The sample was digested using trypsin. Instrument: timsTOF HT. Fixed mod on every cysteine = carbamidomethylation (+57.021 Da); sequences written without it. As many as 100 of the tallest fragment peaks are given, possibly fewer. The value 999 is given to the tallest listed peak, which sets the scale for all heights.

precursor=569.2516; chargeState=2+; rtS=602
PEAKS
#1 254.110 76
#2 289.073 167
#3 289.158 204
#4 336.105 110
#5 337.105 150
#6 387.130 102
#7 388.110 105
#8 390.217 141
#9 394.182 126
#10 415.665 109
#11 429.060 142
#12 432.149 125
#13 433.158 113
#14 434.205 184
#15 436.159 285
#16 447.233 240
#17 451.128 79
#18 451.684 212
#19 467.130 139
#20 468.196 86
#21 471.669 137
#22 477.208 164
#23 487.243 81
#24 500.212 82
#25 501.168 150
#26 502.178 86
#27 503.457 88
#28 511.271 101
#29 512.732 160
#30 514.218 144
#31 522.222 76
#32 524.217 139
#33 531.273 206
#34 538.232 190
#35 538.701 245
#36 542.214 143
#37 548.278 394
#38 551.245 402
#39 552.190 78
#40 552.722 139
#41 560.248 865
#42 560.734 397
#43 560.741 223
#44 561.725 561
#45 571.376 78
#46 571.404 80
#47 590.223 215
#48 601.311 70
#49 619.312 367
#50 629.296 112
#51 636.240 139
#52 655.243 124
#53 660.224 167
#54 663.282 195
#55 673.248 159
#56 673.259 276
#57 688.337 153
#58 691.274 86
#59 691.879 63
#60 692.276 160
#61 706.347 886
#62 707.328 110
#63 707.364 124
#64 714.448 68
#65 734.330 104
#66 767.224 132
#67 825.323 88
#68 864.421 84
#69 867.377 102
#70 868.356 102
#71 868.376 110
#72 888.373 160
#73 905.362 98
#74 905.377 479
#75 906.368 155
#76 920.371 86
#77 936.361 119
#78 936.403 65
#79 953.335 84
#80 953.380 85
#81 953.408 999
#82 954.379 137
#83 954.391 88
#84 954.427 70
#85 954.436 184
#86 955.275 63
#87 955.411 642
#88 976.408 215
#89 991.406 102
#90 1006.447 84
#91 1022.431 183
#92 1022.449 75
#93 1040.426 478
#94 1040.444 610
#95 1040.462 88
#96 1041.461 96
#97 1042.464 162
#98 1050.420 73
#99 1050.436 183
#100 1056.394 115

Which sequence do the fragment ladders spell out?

Precursor: m/z 569.2516; charge: 2+; neutral mass: 1136.489 Da.

y series read C-terminus first; origin at water plus a proton (19.018):
y2 289.158: +270.140 = a mass that would fit N + R
y3 390.217: +101.059 = T
y4 447.233: +57.016 = G
y5 548.278: +101.045 = T
y6 619.312: +71.034 = A
y7 706.347: +87.035 = S
y9 953.408: +247.061 = a mass that would fit C(+57.02) + S
y10 1040.444: +87.036 = S
Step from the final y ion to the whole peptide (MH+): 97.05 = P

b fragments, read from the N-terminus, starting with one proton (1.007):
b? 432.149: +431.142 = an unresolved gap
b? 590.223: +158.074 = a mass that would fit A + S, or G + T
b? 691.274: +101.051 = T

What the steps support is PS<247.061>SATGT<270.140>; they leave the rest open.

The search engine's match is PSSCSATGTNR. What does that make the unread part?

Gap 247.061 -> SC(cam) (247.063)
Gap 270.140 -> NR (270.144)
Peptide mass: 1136.488 Da (calculated).

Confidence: high, 99%
Fragment annotation:
y2 289.158
y3 390.217
y4 447.233
y5 548.278
y6 619.312
y7 706.347
y9 953.408
y9^2+ 477.208
y10 1040.444
b4 432.149
b6 590.223
b7 691.274
y6-18 601.311
y7-18 688.337
y9-17 936.403
y9-18^2+ 468.196
y10-18 1022.431
b3-18 254.110
b5-18 501.168
b7-18 673.259
precursor-18^2+ 560.248
precursor-17^2+ 560.741